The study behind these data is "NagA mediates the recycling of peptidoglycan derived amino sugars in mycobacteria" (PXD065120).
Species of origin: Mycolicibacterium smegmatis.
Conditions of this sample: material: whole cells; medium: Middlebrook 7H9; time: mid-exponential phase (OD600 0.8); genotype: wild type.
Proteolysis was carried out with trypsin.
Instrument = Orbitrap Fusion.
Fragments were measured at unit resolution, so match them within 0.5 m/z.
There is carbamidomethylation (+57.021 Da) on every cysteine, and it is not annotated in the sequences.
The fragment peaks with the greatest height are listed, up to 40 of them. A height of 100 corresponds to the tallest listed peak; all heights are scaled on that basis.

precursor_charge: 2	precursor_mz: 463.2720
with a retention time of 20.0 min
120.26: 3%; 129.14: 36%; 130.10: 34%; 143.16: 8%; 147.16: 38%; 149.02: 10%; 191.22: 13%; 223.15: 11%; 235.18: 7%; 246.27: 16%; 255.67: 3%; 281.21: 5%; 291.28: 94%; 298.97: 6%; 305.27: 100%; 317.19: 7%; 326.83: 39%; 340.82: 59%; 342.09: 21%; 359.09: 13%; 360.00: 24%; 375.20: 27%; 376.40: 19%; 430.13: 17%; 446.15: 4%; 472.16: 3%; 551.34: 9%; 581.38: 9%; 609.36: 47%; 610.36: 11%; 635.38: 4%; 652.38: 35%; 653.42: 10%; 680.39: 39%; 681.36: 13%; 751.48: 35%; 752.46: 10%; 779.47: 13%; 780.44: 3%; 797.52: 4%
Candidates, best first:
#1 AFRPHAVK	99%
Formula: C43H68N14O9; Error: +0.1 ppm; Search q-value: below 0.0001; From protein: 1,4-alpha-glucan branching enzyme GlgB (glgB, A0R1Y4); Protein positions: 48-55; Stretches of unproven order: A1-R3
Annotated peaks:
120.26: immonium F
129.14: y1-H2O
147.16: y1
191.22: a2
246.27: y2
305.27: b5++
317.19: y3
340.82: b6++
375.20: b3
472.16: b4
551.34: y5
581.38: a5
609.36: b5
610.36: b5 iso1
680.39: b6
681.36: b6 iso1
779.47: b7
780.44: b7 iso1